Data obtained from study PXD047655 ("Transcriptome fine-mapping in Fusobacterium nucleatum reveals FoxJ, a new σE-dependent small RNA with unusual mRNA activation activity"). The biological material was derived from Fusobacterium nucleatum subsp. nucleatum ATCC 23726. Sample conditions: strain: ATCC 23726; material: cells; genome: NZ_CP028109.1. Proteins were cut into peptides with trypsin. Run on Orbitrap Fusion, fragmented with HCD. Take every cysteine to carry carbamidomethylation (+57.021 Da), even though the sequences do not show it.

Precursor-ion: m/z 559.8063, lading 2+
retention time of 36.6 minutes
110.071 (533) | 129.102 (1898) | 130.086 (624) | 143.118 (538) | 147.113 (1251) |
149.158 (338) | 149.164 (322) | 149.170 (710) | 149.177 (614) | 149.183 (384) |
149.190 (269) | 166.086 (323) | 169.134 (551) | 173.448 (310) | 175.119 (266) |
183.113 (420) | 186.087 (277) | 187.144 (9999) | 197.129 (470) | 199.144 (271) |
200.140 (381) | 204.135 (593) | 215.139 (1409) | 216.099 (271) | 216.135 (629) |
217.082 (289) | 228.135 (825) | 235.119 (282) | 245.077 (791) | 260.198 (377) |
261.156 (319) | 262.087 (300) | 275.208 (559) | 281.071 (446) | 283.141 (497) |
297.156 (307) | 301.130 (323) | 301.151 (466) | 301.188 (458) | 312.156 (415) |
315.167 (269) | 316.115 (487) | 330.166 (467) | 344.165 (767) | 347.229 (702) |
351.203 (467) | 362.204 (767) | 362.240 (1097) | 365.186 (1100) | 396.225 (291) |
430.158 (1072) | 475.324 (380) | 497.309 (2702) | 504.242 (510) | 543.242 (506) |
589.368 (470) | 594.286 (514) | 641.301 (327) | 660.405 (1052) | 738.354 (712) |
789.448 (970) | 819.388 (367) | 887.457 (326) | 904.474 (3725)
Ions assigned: 147.113 is y1, 275.208 is y2, 362.240 is y3, 475.324 is y4, 589.368 is y5, 660.405 is y6, 789.448 is y7, 904.474 is y8, 215.139 is b2, 330.166 is b3, 129.102 is y1-H2O, 130.086 is y1-NH3, 887.457 is y8-NH3, 197.129 is b2-H2O, 312.156 is b3-H2O, 187.144 is a2, 186.087 is int. AN, 200.140 is int. NI-CO, 216.135 is int. SK, 217.082 is int. DE-CO, 228.135 is int. NI, 245.077 is int. DE, 297.156 is int. NIS-H2O, 315.167 is int. NIS, 316.115 is int. DEA, 430.158 is int. DEAN
Proposed sequence: TLDEANISKK
Reliability: 99%
Not ruled out: none close
Mods: none
Elemental formula: C47H83N13O18
Calculated monoisotopic mass: 1117.5979 Da
Backbone bonds with an ion: 8 of 9
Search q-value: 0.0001
Species: Fusobacterium nucleatum
Neutral mass: 1117.598 Da